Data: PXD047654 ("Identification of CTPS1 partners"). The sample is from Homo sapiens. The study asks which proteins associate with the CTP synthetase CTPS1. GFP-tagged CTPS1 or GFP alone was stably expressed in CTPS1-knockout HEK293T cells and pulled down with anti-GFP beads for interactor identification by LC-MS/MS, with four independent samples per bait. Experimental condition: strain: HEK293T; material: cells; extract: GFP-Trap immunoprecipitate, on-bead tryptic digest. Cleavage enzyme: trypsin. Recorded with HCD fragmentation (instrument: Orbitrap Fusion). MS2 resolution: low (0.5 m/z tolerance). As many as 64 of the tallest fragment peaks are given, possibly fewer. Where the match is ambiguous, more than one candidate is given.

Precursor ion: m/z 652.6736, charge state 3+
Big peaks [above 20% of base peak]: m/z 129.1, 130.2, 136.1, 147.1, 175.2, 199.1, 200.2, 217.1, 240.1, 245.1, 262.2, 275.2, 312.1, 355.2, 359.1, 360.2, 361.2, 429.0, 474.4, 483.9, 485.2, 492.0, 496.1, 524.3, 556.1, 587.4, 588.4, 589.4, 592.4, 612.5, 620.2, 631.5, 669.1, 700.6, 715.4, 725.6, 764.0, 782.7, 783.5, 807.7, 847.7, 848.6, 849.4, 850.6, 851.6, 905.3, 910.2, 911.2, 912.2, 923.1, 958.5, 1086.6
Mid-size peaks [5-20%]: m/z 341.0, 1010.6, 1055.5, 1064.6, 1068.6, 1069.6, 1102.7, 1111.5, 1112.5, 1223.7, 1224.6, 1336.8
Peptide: M(+15.99)NMNILHQEELIAQKK, 99%
PTMs: oxidation on M1; Molecular formula: C83H142N24O26S2; Mass error: +1.1 ppm; Organism: Homo sapiens; Precursor neutral mass: 1954.999 Da; Order not fixed by the main ion series: M1-N2, A13-Q14
Explained peaks:
  129.1 y(1)-H2O
  147.1 y(1)
  245.1 b(2)-NH3
  262.2 b(2)
  275.2 y(2)
  474.4 y(4)
  483.9 y(12)³⁺
  587.4 y(5)
  612.5 y(10)²⁺
  620.2 b(5)
  669.1 y(11)²⁺
  700.6 y(6)
  715.4 b(6)-H2O
  725.6 y(12)²⁺
  782.7 y(13)²⁺
  905.3 y(15)²⁺ or b(15)²⁺
  958.5 y(8)
  1068.6 y(9)-H2O
  1069.6 y(9)-NH3
  1086.6 y(9)
  1223.7 y(10)
  1224.6 y(10) M+1
  1336.8 y(11)